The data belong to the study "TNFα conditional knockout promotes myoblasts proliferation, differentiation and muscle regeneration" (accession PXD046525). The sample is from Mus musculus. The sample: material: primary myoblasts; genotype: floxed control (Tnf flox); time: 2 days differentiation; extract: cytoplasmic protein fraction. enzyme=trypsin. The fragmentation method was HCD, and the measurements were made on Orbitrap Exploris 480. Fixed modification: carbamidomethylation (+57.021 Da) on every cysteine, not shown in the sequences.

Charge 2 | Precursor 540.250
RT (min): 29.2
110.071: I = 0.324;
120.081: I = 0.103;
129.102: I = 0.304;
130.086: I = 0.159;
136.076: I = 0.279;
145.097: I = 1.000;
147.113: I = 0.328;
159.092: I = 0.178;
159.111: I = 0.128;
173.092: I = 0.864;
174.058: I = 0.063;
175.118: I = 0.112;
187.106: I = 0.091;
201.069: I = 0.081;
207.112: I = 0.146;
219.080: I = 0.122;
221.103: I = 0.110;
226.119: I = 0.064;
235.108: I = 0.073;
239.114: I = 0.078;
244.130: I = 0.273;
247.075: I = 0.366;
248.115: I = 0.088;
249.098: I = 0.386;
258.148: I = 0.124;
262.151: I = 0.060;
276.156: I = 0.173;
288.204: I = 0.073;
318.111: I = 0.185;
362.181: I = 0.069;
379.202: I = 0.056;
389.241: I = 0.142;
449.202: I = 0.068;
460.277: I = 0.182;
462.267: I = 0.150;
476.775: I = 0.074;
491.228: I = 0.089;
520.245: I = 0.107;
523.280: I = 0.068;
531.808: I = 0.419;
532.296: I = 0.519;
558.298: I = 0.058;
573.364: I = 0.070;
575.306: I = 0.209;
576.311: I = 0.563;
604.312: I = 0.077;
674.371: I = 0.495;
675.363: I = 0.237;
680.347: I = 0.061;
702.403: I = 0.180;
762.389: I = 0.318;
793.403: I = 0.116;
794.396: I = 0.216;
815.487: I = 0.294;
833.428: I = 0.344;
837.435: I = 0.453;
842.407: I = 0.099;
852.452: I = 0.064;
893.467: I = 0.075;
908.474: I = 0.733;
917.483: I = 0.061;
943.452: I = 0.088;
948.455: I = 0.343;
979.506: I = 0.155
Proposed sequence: MDAWNTVSR, 0.99
Modifications: none
Formula: C45H70N14O15S
Matched intensity: 21%
Bonds covered: 7 of 8
Identified fragments: 576.31 (y5), 247.08 (b2), 833.43 (y7), 948.46 (y8), 762.39 (y6), 318.11 (b3), 159.09 (Imm-W), 462.27 (y4), 219.08 (a2), 175.12 (y1), 262.15 (y2), 558.30 (y5-H2O)